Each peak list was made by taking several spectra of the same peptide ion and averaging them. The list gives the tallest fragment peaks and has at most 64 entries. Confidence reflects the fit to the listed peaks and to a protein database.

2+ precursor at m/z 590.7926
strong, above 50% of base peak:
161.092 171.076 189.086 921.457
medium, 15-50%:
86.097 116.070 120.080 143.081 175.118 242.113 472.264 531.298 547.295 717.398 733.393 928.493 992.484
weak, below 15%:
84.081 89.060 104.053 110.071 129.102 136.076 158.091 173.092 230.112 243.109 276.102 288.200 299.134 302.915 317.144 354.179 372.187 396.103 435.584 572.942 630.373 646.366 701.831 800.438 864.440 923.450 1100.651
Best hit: STAGMSVGW(+15.99)IR
Estimated probability: 0.50
Alternatives: STAGM(+15.99)SVGWIR (prob. 0.45)
Peak identities (top candidate): 86.097 immonium L/I, 104.053 immonium M, 158.091 y1-NH3, 161.092 a2, 171.076 b2-H2O, 173.092 internal TA, 175.118 y1, 189.086 b2, 230.112 internal TAG, 242.113 b3-H2O, 276.102 internal GMS, 288.200 y2, 299.134 b4-H2O, 317.144 b4, 472.264 y3-H2O, 547.295 y4, 646.366 y5, 733.393 y6, 864.440 y7, 921.457 y8, 992.484 y9

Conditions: The technique used to fragment the peptides was HCD.